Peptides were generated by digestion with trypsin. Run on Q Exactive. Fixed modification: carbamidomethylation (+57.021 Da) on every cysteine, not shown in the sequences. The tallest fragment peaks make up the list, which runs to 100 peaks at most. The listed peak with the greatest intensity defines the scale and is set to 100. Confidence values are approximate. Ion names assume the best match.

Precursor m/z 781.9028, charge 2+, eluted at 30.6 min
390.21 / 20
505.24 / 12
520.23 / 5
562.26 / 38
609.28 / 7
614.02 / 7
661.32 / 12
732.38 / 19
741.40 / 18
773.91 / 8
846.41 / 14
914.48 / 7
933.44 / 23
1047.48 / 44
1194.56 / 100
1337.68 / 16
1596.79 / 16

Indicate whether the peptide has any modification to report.
Affirmative: deamidation on N12.

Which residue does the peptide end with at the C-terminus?
R, arginine.

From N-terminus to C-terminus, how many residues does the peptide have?
Residue count: 16.

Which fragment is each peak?
y4+ 390.21
y5+ 505.24
y6+ 562.26
y7+ 661.32
y8+ 732.38
y9+ 846.41
y10+ 933.44
y11+ 1047.48
y12+ 1194.56

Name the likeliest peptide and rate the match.
ALAIFNSNAVGN[Deamidated]GSAR [98%]